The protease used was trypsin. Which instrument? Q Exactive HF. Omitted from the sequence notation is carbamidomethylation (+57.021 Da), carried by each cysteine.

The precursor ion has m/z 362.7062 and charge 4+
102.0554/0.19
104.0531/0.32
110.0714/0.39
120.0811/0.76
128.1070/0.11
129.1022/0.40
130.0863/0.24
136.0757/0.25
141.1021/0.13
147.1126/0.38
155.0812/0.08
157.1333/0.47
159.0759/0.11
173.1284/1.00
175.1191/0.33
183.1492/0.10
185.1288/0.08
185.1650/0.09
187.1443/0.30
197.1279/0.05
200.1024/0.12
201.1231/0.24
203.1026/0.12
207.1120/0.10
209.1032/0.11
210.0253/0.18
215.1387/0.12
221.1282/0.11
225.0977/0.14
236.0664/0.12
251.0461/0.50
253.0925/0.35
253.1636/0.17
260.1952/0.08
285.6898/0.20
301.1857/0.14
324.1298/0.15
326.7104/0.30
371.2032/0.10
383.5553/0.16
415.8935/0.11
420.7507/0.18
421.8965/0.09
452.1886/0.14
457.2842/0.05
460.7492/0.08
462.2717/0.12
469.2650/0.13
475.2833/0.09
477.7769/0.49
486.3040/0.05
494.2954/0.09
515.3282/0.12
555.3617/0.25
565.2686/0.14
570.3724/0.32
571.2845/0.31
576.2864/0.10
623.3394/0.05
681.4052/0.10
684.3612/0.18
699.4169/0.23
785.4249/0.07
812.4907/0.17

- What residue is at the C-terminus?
  Lysine (K).

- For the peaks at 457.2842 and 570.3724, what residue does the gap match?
  That is a gap of 113.0882, so it matches leucine or isoleucine (L/I) (residue mass 113.0841).

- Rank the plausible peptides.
  ALDHAQLELRPGK [0.99]

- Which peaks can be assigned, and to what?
  147.1126 -> y1, 301.1857 -> y3, 457.2842 -> y4, 570.3724 -> y5, 285.6898 -> y5^2, 699.4169 -> y6, 812.4907 -> y7, 383.5553 -> y10^3, 421.8965 -> y11^3, 185.1288 -> b2, 129.1022 -> y1-18, 130.0863 -> y1-17, 681.4052 -> y6-18, 462.2717 -> y8-17^2, 623.3394 -> y11-18^2, 157.1333 -> a2, 324.1298 -> DHA internal, 452.1886 -> DHAQ internal, 102.0554 -> immonium E, 110.0714 -> immonium H

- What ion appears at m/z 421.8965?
  That's y11^3 at m/z 421.8965, in other words the last 11 residues (DHAQLELRPGK), charge 3+.

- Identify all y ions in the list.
  y1, y3, y4, y5, y6, y7, y10 and y11.

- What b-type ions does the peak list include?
  b2.